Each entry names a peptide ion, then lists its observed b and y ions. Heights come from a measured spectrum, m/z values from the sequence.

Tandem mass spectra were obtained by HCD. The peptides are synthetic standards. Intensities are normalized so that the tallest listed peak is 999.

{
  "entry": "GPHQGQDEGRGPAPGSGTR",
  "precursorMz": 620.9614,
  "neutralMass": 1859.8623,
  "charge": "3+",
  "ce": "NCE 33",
  "ms2": [[155.081,53,"b2+"],[175.119,82,"y1+"],[292.140,250,"b3+"],[420.199,103,"b4+"],[477.220,29,"b5+"],[506.768,184,"y11++"],[531.739,45,"b10++"],[571.289,372,"y12++"],[574.294,123,"y6+"],[628.803,60,"y13++"],[644.295,59,"b13++"],[692.821,51,"b14++"],[692.832,51,"y14++"],[720.306,61,"b7+"],[721.332,999,"b15++"],[721.343,999,"y15++"],[742.384,27,"y8+"],[785.372,718,"y16++"],[799.406,94,"y9+"],[849.349,43,"b8+"],[853.901,341,"y17++"]]
}

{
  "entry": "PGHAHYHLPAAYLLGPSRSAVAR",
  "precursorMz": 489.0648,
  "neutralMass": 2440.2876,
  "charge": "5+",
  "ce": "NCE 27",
  "ms2": [[155.081,12,"b2+"],[175.119,28,"y1+"],[246.156,7,"y2+"],[281.831,43,"y8+++"],[300.839,22,"y9+++"],[338.533,21,"y10+++"],[361.182,13,"b10+++"],[373.717,19,"y7++"],[384.861,8,"b11+++"],[400.683,28,"b7++"],[422.243,284,"y8++"],[450.754,999,"y9++"],[457.225,100,"b8++"],[500.236,12,"b5+"],[503.294,17,"y5+"],[505.751,16,"b9++"],[507.296,972,"y10++"],[510.291,23,"y15+++"],[541.270,142,"b10++"],[563.838,237,"y11++"],[576.789,596,"b11++"],[645.370,58,"y12++"],[658.320,523,"b12++"],[680.888,18,"y13++"],[714.862,164,"b13++"],[800.359,16,"b7+"],[913.443,75,"b8+"],[1152.570,12,"b11+"]]
}

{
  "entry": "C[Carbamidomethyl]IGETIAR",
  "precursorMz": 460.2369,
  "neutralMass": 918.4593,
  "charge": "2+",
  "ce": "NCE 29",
  "ms2": [[175.119,49,"y1+"],[274.122,82,"b2+"],[331.143,26,"b3+"],[359.240,27,"y3+"],[460.288,136,"y4+"],[589.330,58,"y5+"],[646.352,999,"y6+"],[759.436,67,"y7+"]]
}

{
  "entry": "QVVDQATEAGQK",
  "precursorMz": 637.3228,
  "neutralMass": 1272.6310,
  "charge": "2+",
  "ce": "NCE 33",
  "ms2": [[147.113,405,"y1+"],[228.134,452,"b2+"],[327.203,178,"b3+"],[332.193,368,"y3+"],[403.230,483,"y4+"],[442.230,213,"b4+"],[532.273,314,"y5+"],[633.320,518,"y6+"],[704.357,619,"y7+"],[832.416,324,"y8+"],[947.443,895,"y9+"],[1046.511,999,"y10+"]]
}

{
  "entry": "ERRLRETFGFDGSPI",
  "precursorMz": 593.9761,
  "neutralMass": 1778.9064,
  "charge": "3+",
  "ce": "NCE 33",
  "ms2": [[132.102,50,"y1+"],[229.155,999,"y2+"],[316.187,28,"y3+"],[356.222,46,"b5++"],[573.312,25,"b9++"],[646.847,29,"b10++"],[704.360,147,"b11++"],[732.871,134,"b12++"],[776.387,149,"b13++"]]
}

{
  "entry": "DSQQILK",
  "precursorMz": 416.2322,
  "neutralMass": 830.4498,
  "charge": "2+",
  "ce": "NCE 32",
  "ms2": [[147.113,999,"y1+"],[203.066,131,"b2+"],[260.197,437,"y2+"],[373.281,154,"y3+"],[501.340,174,"y4+"],[629.398,139,"y5+"],[716.430,52,"y6+"]]
}

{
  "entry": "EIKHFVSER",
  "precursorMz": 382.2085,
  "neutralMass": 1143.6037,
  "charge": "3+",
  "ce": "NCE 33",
  "ms2": [[175.119,547,"y1+"],[304.162,64,"y2+"],[319.169,15,"y5++"],[387.698,158,"y6++"],[391.194,999,"y3+"],[451.746,37,"y7++"],[490.262,706,"y4+"],[508.288,16,"b4+"],[637.330,497,"y5+"],[655.356,13,"b5+"],[774.389,66,"y6+"]]
}

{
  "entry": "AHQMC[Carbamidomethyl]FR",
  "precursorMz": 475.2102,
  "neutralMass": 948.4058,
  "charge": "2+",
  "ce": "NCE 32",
  "ms2": [[175.119,76,"y1+"],[209.103,765,"b2+"],[322.187,30,"y2+"],[337.162,112,"b3+"],[371.162,5,"y5++"],[439.692,447,"y6++"],[468.202,12,"b4+"],[482.218,79,"y3+"],[613.258,375,"y4+"],[628.233,8,"b5+"],[741.317,999,"y5+"],[878.376,13,"y6+"]]
}

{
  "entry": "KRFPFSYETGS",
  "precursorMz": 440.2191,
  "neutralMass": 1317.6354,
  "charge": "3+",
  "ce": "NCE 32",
  "ms2": [[106.050,999,"y1+"],[163.071,297,"y2+"],[264.119,29,"y3+"],[265.166,39,"b4++"],[285.203,79,"b2+"],[338.700,63,"b5++"],[382.216,89,"b6++"],[432.272,40,"b3+"],[463.748,330,"b7++"],[528.269,122,"b8++"],[529.325,38,"b4+"],[676.393,215,"b5+"],[763.425,206,"b6+"],[926.488,136,"b7+"],[1055.531,97,"b8+"]]
}

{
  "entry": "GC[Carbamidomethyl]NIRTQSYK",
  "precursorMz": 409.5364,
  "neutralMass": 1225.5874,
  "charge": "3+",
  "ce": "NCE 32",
  "ms2": [[147.113,508,"y1+"],[218.059,262,"b2+"],[310.176,202,"y2+"],[332.102,34,"b3+"],[391.711,214,"y6++"],[397.208,171,"y3+"],[448.253,354,"y7++"],[505.275,999,"y8++"],[601.287,17,"b5+"],[626.314,90,"y5+"],[782.416,65,"y6+"]]
}

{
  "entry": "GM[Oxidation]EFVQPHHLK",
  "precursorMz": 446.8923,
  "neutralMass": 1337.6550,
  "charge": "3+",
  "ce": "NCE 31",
  "ms2": [[147.113,354,"y1+"],[205.064,281,"b2+"],[260.197,164,"y2+"],[316.187,176,"y5++"],[334.107,82,"b3+"],[380.217,44,"y6++"],[397.256,314,"y3+"],[429.751,141,"y7++"],[503.285,196,"y8++"],[534.315,121,"y4+"],[567.806,199,"y9++"],[631.367,999,"y5+"],[759.426,70,"y6+"],[858.494,116,"y7+"]]
}

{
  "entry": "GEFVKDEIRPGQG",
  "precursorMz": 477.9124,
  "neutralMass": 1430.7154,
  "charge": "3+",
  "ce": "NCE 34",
  "ms2": [[187.071,999,"b2+"],[204.098,58,"y2+"],[261.119,44,"y3+"],[334.140,283,"b3+"],[358.172,237,"y4+"],[433.208,41,"b4+"],[500.265,650,"y9++"],[514.273,340,"y5+"],[537.783,107,"b9++"],[549.799,106,"y10++"],[586.309,74,"b10++"],[614.820,378,"b11++"],[623.333,381,"y11++"],[627.357,294,"y6+"],[676.330,39,"b6+"],[678.849,47,"b12++"],[756.400,234,"y7+"],[805.373,73,"b7+"],[871.427,728,"y8+"],[999.522,394,"y9+"],[1098.590,27,"y10+"]]
}

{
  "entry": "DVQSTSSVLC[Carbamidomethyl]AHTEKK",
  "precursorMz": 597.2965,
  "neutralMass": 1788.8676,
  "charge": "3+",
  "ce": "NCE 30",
  "ms2": [[147.113,857,"y1+"],[215.103,490,"b2+"],[275.208,201,"y2+"],[343.161,179,"b3+"],[404.250,56,"y3+"],[430.193,79,"b4+"],[493.758,153,"y8++"],[505.298,243,"y4+"],[543.292,205,"y9++"],[586.808,187,"y10++"],[630.324,290,"y11++"],[642.357,151,"y5+"],[680.848,315,"y12++"],[713.394,88,"y6+"],[724.364,999,"y13++"],[788.393,437,"y14++"],[837.928,84,"y15++"],[873.425,204,"y7+"],[986.509,237,"y8+"]]
}

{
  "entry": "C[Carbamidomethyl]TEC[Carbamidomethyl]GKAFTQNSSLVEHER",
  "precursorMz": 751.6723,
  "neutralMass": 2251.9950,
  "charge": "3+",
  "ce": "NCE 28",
  "ms2": [[175.119,211,"y1+"],[221.114,34,"y3++"],[262.086,565,"b2+"],[304.162,125,"y2+"],[335.169,138,"y5++"],[391.128,247,"b3+"],[391.711,168,"y6++"],[435.227,115,"y7++"],[441.220,341,"y3+"],[478.743,202,"y8++"],[528.218,61,"b9++"],[535.765,277,"y9++"],[551.159,123,"b4+"],[570.263,848,"y4+"],[592.247,129,"b10++"],[599.794,156,"y10++"],[608.180,50,"b5+"],[649.269,284,"b11++"],[650.318,242,"y11++"],[669.331,999,"y5+"],[692.785,248,"b12++"],[736.275,162,"b6+"],[759.371,205,"y13++"],[782.416,530,"y6+"],[807.312,145,"b7+"],[851.929,424,"y15++"],[869.448,922,"y7+"],[931.944,526,"y16++"],[954.381,275,"b8+"],[956.480,709,"y8+"],[975.428,58,"b17++"],[996.466,802,"y17++"],[1046.990,143,"y18++"],[1055.428,145,"b9+"],[1070.522,647,"y9+"],[1183.487,130,"b10+"],[1198.581,102,"y10+"]]
}